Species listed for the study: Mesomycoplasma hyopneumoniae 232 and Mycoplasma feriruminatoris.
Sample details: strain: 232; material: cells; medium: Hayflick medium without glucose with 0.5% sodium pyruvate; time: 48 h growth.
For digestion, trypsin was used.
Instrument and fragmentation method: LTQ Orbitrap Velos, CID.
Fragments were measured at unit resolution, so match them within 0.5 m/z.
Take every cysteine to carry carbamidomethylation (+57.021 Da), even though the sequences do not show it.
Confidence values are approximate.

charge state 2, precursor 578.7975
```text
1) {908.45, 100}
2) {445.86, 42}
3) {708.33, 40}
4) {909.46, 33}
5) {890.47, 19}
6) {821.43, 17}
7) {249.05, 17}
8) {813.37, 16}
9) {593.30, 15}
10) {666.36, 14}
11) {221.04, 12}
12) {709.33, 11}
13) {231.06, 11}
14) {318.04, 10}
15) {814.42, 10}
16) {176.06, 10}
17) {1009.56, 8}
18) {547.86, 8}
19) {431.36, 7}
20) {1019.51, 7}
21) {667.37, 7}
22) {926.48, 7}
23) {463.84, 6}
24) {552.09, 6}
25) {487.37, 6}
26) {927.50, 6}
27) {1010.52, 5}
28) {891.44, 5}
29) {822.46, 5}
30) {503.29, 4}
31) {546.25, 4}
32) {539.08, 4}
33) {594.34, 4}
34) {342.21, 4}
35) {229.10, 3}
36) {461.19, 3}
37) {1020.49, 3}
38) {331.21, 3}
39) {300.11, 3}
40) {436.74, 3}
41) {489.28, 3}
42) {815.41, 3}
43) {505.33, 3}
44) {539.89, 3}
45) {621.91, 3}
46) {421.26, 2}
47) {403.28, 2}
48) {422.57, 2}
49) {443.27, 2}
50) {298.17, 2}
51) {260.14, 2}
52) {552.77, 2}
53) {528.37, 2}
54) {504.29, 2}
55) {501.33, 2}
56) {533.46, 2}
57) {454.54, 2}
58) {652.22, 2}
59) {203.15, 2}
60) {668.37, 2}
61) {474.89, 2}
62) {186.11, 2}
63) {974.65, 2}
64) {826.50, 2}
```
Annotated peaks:
221.04 → a(2)
231.06 → b(2)-H2O
249.05 → b(2)
260.14 → y(2)
318.04 → b(3)-H2O
331.21 → y(3)
421.26 → a(4)
445.86 → y(8)-H2O^2
505.33 → y(9)^2
546.25 → b(5)-H2O
593.30 → y(5)
594.34 → y(5) iso1
708.33 → y(6)
709.33 → y(6) iso1
821.43 → y(7)
822.46 → y(7) iso1
890.47 → y(8)-H2O
908.45 → y(8)
909.46 → y(8) iso1
1009.56 → y(9)
Top candidate: FTSLDFDALK
Estimated probability: 99%
Calculated mass: 1155.5812 Da; Error: -0.6 ppm; Share of listed intensity explained: 65%; Bond coverage: 7 of 9; Source protein: Uncharacterized protein (mhp232, Q601H0); Observed mass: 1155.580 Da